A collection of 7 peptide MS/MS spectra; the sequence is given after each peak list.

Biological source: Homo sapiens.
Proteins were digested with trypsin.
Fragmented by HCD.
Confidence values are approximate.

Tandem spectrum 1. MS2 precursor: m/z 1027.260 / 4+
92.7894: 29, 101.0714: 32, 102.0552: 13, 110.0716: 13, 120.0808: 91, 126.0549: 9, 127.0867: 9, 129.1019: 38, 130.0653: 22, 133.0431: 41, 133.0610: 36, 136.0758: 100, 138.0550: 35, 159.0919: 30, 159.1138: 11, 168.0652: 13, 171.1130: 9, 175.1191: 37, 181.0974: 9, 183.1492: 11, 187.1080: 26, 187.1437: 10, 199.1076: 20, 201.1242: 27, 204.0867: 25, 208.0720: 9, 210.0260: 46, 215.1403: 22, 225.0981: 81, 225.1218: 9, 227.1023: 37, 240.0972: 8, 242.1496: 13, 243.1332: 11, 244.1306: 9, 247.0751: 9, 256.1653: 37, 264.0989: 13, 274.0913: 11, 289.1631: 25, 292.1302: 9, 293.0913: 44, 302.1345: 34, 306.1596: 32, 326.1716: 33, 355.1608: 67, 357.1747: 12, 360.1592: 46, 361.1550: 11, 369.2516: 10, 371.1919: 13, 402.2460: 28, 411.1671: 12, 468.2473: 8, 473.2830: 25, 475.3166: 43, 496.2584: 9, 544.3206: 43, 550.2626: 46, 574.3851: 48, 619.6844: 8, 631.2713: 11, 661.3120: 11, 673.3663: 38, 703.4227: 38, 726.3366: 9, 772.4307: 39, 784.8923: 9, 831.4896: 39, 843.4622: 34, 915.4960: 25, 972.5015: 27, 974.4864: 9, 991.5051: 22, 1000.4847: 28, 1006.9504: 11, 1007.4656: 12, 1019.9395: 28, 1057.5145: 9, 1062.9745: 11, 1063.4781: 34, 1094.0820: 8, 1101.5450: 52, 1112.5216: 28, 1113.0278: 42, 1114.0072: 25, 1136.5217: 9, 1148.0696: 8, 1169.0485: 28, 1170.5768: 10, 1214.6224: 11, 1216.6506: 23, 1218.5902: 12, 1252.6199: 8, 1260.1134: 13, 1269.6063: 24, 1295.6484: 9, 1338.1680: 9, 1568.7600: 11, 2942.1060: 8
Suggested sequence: SHPLDPIDTVDFEREC(+57.02)GVGVIVTPEQIEEAVEAAINR as its M+1 isotope - 0.90
Annotation: 120.08: immonium F, 225.10: b2, 355.16: int PEQ, 1101.55: y10, 550.26: b5, 544.32: y5, 1113.03: b20²⁺ isotope, 133.04: immonium C(cam), 772.43: y7, 673.37: y6, 256.17: int VGV, 175.12: y1, 843.46: y8, 1063.48: b19²⁺ isotope, 326.17: int PLD, 101.07: immonium Q, 1112.52: b20²⁺, 402.25: y3, 1169.05: b21²⁺, 972.50: y9, 473.28: y4, 289.16: y2, 102.06: immonium E, 371.19: int EQI, 1260.11: b23-H2O²⁺, 110.07: immonium H, 1218.59: b22²⁺, 1062.97: b19²⁺, 1214.62: y11, 369.25: int VGVI, 1057.51: b10-H2O, 784.89: y14²⁺, 468.25: int PEQI

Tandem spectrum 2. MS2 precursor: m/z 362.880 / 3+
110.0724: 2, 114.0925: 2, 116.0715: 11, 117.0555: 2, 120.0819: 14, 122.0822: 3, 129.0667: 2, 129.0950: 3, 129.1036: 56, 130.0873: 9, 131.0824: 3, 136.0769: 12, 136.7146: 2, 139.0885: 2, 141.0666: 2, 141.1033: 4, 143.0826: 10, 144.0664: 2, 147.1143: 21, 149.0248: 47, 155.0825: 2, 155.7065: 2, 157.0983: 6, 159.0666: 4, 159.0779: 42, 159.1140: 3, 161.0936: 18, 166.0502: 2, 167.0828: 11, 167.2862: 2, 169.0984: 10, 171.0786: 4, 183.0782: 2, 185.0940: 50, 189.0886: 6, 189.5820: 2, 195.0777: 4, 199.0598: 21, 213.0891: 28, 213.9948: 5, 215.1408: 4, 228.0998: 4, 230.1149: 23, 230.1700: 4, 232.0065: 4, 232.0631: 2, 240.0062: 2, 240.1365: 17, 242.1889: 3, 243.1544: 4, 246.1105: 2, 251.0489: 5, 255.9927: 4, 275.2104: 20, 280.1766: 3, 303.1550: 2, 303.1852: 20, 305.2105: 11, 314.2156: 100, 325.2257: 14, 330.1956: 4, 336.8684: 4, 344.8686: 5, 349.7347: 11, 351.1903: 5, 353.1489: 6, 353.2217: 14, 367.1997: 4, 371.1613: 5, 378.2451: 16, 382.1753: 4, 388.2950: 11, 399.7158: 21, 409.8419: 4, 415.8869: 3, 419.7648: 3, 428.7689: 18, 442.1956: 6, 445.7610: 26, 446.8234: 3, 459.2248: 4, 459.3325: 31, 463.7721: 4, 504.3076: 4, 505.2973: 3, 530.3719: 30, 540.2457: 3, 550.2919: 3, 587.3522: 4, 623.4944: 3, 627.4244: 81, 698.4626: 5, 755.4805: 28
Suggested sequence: (+42.01)-TSTGAPAAIKK - 0.99
Annotation: 314.22: y6²⁺, 627.42: y6, 129.10: y1-H2O, 159.08: int TG, 459.33: y4, 530.37: y5, 213.09: b2-H2O, 755.48: y8, 230.11: int TGA, 147.11: y1, 275.21: y2, 161.09: int ST-CO, 428.77: y9²⁺, 240.14: int APA, 378.25: y8²⁺, 353.22: int PAAI, 116.07: a1, 388.30: y3, 349.73: y7²⁺, 169.10: int AP, 143.08: int AA, 130.09: y1-NH3, 442.20: b5-H2O, 189.09: int ST, 698.46: y7, 371.16: b4-H2O, 228.10: int STG-H2O, 463.77: y10-NH3²⁺, 141.10: int AP-CO, 171.08: int ST-H2O, 230.17: y4²⁺, 419.76: y9-H2O²⁺, 131.08: int TG-CO, 242.19: int IK, 246.11: int STG, 129.07: int GA, 141.07: int TG-H2O, 144.07: b1

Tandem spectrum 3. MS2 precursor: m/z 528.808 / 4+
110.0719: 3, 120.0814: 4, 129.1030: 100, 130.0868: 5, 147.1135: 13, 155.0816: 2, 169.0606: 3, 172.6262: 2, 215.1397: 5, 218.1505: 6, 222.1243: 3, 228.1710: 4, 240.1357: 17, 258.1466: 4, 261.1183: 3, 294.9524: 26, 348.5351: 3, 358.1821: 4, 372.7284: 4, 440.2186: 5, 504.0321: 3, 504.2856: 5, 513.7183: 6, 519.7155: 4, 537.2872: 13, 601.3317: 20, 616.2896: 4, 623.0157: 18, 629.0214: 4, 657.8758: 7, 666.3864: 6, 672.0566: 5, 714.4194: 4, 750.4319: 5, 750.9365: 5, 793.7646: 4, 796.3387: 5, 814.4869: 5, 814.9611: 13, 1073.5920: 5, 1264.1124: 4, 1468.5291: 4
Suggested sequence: VKEKEAILKEAERELQAK - 0.90
Annotation: 129.10: y1-H2O, 601.33: y10²⁺, 537.29: y9²⁺, 147.11: y1, 657.88: y11²⁺, 218.15: y2, 130.09: y1-NH3, 714.42: y12²⁺, 629.02: y16³⁺, 228.17: b2, 372.73: y6²⁺

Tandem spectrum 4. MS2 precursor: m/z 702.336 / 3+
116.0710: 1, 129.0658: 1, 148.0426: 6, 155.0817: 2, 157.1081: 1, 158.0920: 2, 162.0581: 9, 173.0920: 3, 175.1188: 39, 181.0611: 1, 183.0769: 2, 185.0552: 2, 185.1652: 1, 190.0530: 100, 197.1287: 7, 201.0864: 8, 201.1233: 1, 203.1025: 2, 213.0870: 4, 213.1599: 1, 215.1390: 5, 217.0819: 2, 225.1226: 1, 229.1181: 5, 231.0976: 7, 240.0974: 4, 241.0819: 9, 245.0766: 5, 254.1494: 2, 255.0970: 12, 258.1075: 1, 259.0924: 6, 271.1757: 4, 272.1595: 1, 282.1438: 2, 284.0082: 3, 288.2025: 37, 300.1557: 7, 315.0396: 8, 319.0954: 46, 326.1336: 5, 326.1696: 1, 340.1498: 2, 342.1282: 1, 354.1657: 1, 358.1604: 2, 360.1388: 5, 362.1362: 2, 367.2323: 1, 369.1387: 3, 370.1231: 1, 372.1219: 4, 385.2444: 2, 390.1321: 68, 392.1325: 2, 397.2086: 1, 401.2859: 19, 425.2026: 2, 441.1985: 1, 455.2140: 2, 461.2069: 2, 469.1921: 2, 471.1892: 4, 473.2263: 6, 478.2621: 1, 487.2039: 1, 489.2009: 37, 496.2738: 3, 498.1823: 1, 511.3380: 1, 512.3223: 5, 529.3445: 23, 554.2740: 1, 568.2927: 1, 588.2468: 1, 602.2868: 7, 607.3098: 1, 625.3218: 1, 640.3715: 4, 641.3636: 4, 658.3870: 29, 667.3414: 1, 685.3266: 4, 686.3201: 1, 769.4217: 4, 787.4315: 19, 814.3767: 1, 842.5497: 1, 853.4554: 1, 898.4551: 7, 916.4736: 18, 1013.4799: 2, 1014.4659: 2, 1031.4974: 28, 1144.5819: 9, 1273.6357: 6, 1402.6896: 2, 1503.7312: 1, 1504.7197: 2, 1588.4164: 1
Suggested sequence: (+42.01)-M(+15.99)EAVLTEELDEEEQLLR - 0.99
Annotation: 190.05: b1, 390.13: b3, 319.10: b2, 175.12: y1, 489.20: b4, 288.20: y2, 658.39: y5, 1031.50: y8, 529.34: y4, 787.43: y6, 401.29: y3, 916.47: y7, 255.10: b2-CH4SO, 241.08: int EE-H2O, 1144.58: y9, 162.06: a1, 201.09: int EA, 898.46: y7-H2O, 300.16: int EAV, 602.29: b5, 197.13: int LT-H2O, 231.10: int TE, 1273.64: y10, 259.09: int EE, 473.23: int LTEE, 245.08: int DE, 326.13: b3-CH4SO, 229.12: int LD, 360.14: int TEE, 512.32: y4-NH3, 215.14: int LT, 685.33: b6-H2O, 213.09: int TE-H2O, 471.19: b4-H2O, 372.12: b3-H2O, 769.42: y6-H2O, 640.37: y5-H2O, 641.36: y5-NH3, 240.10: int EQ-H2O, 271.18: y2-NH3, 173.09: int EA-CO, 158.09: y1-NH3, 425.20: b4-CH4SO, 358.16: int ELD, 203.10: int TE-CO, 217.08: int DE-CO, 461.21: a4, 362.14: a3, 183.08: int EA-H2O, 340.15: int ELD-H2O, 1014.47: y8-NH3, 1013.48: y8-H2O, 282.14: int EAV-H2O, 385.24: int AVLT, 185.17: int VL-CO, 342.13: int TEE-H2O, 511.34: y4-H2O, 258.11: int EQ, 201.12: int LD-CO, 157.11: y1-H2O, 487.20: int EELD, 213.16: int VL

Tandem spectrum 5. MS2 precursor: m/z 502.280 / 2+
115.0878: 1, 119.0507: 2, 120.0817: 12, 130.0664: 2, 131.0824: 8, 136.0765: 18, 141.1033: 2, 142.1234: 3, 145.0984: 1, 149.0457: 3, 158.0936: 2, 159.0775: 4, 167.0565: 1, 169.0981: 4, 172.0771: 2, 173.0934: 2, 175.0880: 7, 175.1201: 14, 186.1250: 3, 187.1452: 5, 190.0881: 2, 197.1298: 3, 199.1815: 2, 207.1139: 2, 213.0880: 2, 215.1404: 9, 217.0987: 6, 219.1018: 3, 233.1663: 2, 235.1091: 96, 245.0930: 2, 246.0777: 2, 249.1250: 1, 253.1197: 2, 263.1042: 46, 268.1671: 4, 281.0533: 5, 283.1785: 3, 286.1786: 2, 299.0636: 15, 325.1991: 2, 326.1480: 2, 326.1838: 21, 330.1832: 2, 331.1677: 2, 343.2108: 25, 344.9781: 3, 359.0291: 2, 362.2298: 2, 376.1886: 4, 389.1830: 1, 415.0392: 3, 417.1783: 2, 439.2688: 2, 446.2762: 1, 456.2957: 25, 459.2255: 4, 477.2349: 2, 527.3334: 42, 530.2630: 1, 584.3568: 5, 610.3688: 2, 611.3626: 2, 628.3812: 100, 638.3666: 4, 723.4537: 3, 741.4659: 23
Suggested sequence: DFITALPAR - 0.90
Annotation: 628.38: y6, 235.11: a2, 263.10: b2, 527.33: y5, 343.21: y3, 456.30: y4, 741.47: y7, 326.18: y3-NH3, 175.12: y1, 120.08: immonium F, 215.14: int IT, 187.15: int IT-CO, 268.17: int ITA-H2O, 459.23: b4-H2O, 376.19: b3, 169.10: int PA, 197.13: int IT-H2O, 723.45: y7-H2O, 439.27: y4-NH3, 477.23: b4, 245.09: b2-H2O, 173.09: int TA, 286.18: int ITA, 141.10: int PA-CO, 610.37: y6-H2O, 158.09: y1-NH3, 362.23: y7-H2O²⁺, 325.20: y3-H2O, 530.26: b5-H2O, 145.10: int TA-CO

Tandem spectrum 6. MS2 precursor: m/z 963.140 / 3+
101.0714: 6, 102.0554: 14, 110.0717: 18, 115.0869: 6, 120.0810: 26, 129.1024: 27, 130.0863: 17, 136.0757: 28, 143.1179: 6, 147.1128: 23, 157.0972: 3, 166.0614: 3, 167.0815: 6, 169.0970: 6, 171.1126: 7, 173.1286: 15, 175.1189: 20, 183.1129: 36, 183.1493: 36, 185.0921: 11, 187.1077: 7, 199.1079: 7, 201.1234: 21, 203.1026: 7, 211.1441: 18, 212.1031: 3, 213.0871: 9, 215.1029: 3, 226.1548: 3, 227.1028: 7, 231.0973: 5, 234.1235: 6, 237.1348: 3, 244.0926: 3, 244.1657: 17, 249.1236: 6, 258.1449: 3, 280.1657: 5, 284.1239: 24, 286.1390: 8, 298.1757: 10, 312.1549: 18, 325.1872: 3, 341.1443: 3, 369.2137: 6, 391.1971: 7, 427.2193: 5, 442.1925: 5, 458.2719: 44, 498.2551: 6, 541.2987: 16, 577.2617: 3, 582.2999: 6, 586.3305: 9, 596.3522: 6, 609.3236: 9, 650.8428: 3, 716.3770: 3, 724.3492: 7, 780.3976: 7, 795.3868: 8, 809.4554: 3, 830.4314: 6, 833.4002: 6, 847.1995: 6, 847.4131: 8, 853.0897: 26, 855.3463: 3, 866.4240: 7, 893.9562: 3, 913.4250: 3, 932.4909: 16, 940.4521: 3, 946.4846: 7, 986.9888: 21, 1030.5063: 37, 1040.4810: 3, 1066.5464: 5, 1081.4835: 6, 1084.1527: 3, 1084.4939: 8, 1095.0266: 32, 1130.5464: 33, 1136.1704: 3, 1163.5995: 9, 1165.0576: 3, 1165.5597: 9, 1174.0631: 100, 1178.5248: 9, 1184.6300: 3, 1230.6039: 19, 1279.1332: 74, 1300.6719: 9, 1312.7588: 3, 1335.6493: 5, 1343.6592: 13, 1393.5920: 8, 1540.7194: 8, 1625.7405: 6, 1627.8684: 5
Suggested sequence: VTEPISAESGEQVERVNEPSILEMSR as its M+1 isotope - 0.90
Annotation: 1174.06: y21²⁺, 1279.13: y23²⁺, 1030.51: y18²⁺, 183.11: b2-H2O, 183.15: int PI-CO, 1130.55: y20²⁺, 1095.03: y19²⁺, 853.09: y23³⁺, 201.12: b2, 986.99: y17²⁺, 175.12: y1, 1230.60: y22²⁺, 211.14: int PI, 312.15: b3-H2O, 932.49: y8, 173.13: a2, 102.06: immonium E, 1343.66: y24²⁺, 185.09: int PS, 298.18: int PIS, 609.32: b6-H2O, 213.09: int TE-H2O, 1165.56: y21-NH3²⁺, 199.11: int EP-CO, 203.10: int TE-CO, 227.10: int EP, 780.40: y13²⁺, 101.07: immonium Q, 167.08: int PS-H2O, 369.21: int PISA, 498.26: int PISAE, 280.17: int PIS-H2O, 231.10: int TE, 427.22: b4, 893.96: y15²⁺, 157.10: int PS-CO, 244.09: int NE, 1165.06: y21-H2O²⁺, 341.14: int NEP

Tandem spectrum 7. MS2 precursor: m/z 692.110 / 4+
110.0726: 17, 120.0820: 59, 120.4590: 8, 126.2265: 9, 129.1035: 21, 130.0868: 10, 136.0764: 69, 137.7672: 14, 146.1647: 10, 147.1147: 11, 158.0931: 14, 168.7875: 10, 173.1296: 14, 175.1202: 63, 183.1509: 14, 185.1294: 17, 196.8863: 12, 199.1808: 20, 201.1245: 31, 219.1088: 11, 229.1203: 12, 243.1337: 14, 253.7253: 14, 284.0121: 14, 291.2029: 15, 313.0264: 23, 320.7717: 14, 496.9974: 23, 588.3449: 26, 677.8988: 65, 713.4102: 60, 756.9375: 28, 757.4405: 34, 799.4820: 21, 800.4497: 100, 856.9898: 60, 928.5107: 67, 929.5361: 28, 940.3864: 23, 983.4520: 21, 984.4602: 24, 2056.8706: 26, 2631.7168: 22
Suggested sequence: YSSDVQEMILSSATADRIPIAVSGVR - 0.90
Annotation: 800.45: y16²⁺, 136.08: immonium Y, 677.90: y13²⁺, 175.12: y1, 713.41: y14²⁺, 856.99: y17²⁺, 757.44: y15²⁺ isotope, 201.12: int LS, 756.94: y15²⁺, 588.34: y6, 984.46: b18²⁺, 940.39: b8, 185.13: int IA, 158.09: y1-NH3, 173.13: int LS-CO